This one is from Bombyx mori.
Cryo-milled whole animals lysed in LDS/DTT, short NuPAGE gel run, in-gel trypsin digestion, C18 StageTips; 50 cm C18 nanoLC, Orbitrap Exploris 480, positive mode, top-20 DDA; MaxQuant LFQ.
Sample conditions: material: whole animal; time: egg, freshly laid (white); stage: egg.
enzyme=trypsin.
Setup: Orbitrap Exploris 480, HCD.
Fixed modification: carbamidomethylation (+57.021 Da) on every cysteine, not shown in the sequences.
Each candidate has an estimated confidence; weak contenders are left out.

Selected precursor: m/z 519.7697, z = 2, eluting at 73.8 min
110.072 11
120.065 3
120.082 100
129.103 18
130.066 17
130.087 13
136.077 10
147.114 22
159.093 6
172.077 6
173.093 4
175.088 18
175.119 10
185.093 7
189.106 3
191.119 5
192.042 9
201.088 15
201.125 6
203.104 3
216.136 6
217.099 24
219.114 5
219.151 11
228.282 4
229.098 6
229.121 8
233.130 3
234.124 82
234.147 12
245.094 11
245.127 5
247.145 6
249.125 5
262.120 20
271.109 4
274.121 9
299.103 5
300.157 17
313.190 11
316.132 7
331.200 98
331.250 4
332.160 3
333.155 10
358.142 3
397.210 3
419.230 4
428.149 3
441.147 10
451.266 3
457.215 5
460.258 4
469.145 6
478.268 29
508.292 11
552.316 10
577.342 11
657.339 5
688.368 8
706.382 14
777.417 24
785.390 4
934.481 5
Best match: NFAEVFPSK
Certainty: high, 99%
Molecular formula: C49H71N11O14; Calculated mass: 1037.5182 Da; Matched intensity: 71%; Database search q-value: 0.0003; Order not fixed by the main ion series: N1-F2
Fragment ions: {"imm F": 120.082, "y3": 331.200, "a2": 234.124, "y4": 478.268, "y7": 777.417, "y1": 147.114, "b2": 262.120, "y1-18": 129.103, "int(AEV)": 300.157, "int(AE)": 201.088, "y6": 706.382, "y1-17": 130.087, "y2": 234.147, "int(VF-28)": 219.151, "y3-18": 313.190, "b2-17": 245.094, "y5": 577.342, "b3": 333.155, "int(EV)": 229.121, "y6-18": 688.368, "b3-17": 316.132, "int(PS)": 185.093, "y2-18": 216.136, "int(VF)": 247.145, "int(EV-28)": 201.125, "int(FA)": 219.114, "int(FA-28)": 191.119, "int(AE-28)": 173.093, "y4-18": 460.258, "int(FPS)": 332.160}